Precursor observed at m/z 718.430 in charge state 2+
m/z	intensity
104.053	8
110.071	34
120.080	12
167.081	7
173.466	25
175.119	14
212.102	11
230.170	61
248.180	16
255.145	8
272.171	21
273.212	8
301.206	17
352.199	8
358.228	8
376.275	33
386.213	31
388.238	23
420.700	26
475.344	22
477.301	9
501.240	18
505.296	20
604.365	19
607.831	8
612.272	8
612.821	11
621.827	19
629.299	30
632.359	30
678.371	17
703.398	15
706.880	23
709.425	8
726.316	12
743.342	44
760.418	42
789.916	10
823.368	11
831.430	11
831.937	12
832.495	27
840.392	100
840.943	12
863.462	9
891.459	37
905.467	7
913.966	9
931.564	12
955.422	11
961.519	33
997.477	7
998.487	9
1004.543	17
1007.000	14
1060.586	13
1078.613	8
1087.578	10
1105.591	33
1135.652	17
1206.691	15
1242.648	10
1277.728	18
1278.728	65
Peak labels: 230.170 is intact tag, 376.275 is y1, 961.519 is b7, 832.495 is y5, 475.344 is y2, 505.296 is b3, 604.365 is b4, 301.206 is b1, 1135.652 is y8, 1060.586 is b8, 931.564 is y6, 120.080 is immonium F, 477.301 is a3, 709.425 is parent-H2O++, 358.228 is b2, 273.212 is a1
Proposed peptide: (tmt)-AGFVDIEVK(tmt)
Est. probability: 99%
Runners-up: nothing close
Modifications: a TMT 6/10/11-plex tag on the N-terminus and a TMT 6/10/11-plex tag on K9
Molecular formula: C61[13C]8H112N12[15N]2O18
Calculated monoisotopic mass: 1434.8488 Da
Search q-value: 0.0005
Protein's organism: Chaetomium thermophilum
Neutral mass: 1434.845 Da

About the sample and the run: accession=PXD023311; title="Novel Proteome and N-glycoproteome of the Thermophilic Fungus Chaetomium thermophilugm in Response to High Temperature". The sample was obtained from Thermochaetoides thermophila. Protease for the digest: trypsin. How were the spectra acquired? On Q Exactive Plus, using HCD.